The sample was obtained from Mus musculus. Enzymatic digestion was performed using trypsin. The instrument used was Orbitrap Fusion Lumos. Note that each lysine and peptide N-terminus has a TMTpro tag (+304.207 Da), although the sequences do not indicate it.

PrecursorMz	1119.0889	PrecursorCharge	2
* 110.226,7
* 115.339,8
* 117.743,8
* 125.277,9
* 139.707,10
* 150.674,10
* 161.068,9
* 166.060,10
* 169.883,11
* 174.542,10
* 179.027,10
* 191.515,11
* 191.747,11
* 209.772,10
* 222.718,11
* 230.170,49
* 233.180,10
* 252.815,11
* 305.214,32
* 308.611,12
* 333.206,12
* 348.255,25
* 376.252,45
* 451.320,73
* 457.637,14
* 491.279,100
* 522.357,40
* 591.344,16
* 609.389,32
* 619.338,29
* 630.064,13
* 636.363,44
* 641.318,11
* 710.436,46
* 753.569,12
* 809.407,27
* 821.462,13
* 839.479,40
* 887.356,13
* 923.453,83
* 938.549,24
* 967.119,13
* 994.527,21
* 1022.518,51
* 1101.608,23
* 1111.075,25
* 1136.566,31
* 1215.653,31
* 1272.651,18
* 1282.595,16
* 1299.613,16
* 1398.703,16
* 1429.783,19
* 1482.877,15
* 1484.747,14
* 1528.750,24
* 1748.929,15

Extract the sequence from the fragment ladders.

Converting the precursor at m/z 1119.0889 (2+) to neutral mass gives 2236.163 Da.

Start at 19.018 (water plus a proton) and follow the y series from the C-terminus:
y1 451.320: +432.302 = K(+304.21)
y2 522.357: +71.037 = A
y3 609.389: +87.032 = S
y4 710.436: +101.047 = T
y5 839.479: +129.043 = E
y6 938.549: +99.070 = V
y7 1101.608: +163.059 = Y
y8 1215.653: +114.045 = N
From the last y ion to the whole peptide (MH+): 1021.52 = an open gap

b ions in order from the N-terminus, measured from a proton (1.007):
b1 376.252: +375.245 = A with the terminal +304.21
b2 491.279: +115.027 = D
b3 619.338: +128.059 = Q
b4 809.407: +190.069 = W(+3.99)
b5 923.453: +114.046 = N
b6 1022.518: +99.065 = V
b7 1136.566: +114.048 = N
b9 1398.703: +262.137 = a gap that may be V + Y (this step gives no order)

Sequence matched: ADQW[Trp->Kynurenin]NVNYVETSAK (theoretical mass 2236.162 Da).

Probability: 90%
Annotation: 491.279 [b2] | 923.453 [b5] | 451.320 [y1] | 1022.518 [b6] | 710.436 [y4] | 376.252 [b1] | 522.357 [y2] | 839.479 [y5] | 305.214 [tag ion] | 609.389 [y3] | 1136.566 [b7] | 1215.653 [y8] | 619.338 [b3] | 809.407 [b4] | 348.255 [a1] | 938.549 [y6] | 1101.608 [y7] | 994.527 [a6] | 591.344 [a3] | 1398.703 [b9] | 1282.595 [b8-NH3] | 821.462 [y5-H2O]